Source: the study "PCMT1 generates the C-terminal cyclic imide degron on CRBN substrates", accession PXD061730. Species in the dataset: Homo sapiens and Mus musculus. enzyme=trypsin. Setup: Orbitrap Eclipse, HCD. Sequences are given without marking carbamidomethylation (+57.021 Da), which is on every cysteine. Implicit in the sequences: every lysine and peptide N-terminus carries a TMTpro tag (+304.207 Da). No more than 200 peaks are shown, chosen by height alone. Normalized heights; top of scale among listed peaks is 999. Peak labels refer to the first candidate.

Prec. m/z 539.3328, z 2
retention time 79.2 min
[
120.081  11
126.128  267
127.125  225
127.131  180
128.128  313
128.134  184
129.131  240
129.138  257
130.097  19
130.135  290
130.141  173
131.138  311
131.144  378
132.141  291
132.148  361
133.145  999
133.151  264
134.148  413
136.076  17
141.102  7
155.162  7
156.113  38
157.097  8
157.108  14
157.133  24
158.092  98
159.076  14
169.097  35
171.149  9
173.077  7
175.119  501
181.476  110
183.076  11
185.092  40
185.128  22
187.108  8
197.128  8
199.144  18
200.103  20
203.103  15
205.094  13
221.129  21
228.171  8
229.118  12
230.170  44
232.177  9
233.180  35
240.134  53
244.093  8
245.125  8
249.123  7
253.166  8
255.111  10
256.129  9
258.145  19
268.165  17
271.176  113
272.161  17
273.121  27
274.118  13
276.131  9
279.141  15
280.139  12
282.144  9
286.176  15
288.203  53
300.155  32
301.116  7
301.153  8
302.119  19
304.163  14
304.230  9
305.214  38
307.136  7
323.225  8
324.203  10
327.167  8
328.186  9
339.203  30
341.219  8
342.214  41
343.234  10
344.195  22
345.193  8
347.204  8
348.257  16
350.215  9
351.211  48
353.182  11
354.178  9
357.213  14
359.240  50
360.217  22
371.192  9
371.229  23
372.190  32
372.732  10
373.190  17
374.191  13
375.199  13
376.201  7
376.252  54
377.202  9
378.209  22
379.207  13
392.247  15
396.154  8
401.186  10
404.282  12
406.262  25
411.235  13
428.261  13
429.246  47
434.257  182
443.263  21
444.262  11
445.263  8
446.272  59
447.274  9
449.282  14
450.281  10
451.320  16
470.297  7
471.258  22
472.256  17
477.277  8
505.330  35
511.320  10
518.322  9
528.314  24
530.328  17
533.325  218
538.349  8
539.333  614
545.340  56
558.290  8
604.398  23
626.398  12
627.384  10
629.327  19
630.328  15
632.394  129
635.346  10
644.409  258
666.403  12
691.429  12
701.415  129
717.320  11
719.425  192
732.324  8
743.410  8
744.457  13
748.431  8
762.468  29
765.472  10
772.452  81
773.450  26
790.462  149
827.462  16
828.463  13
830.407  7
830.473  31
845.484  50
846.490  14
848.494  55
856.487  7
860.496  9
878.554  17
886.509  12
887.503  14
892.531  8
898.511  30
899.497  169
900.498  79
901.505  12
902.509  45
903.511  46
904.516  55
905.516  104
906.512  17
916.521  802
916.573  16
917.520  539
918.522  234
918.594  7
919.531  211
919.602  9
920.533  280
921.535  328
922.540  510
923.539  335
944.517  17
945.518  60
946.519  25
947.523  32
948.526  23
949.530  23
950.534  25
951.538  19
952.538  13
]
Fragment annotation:
ion	m/z
tag reporter	126.128
tag reporter	127.125
tag reporter	127.131
tag reporter	128.128
tag reporter	128.134
tag reporter	129.131
tag reporter	129.138
tag reporter	130.135
tag reporter	130.141
tag reporter	131.138
tag reporter	131.144
tag reporter	132.141
tag reporter	132.148
tag reporter	133.145
tag reporter	133.151
tag reporter	134.148
y1-H2O+	157.108
y1-NH3+	158.092
y1+	175.119
VSA-H2O internal	240.134
VSA internal	258.145
VVS-H2O internal	268.165
y2-NH3+	271.176
SAL internal	272.161
VVS internal	286.176
y2+	288.203
cleaved tag	305.214
y3-NH3+	342.214
VVSA internal	357.213
y3+	359.240
VSAL internal	371.229
a1+	406.262
y4-H2O+	428.261
y4-NH3+	429.246
b1+	434.257
y4+	446.272
y4+ 13C	447.274
a2+	505.330
y5-NH3+	528.314
parent-H2O++	530.328
b2+	533.325
parent++	539.333
y5+	545.340
a3+	604.398
y6-H2O+	626.398
y6-NH3+	627.384
b3+	632.394
y6+	644.409
a4+	691.429
b4-H2O+	701.415
b4+	719.425
a5+	762.468
b5-H2O+	772.452
b5-H2O+ 13C	773.450
b5+	790.462
Best match: EVVSALR (confidence 99%)
Mods: only the fixed ones | Error: -0.4 ppm | Explained intensity: 59% | Backbone bonds with an ion: 6 of 6 | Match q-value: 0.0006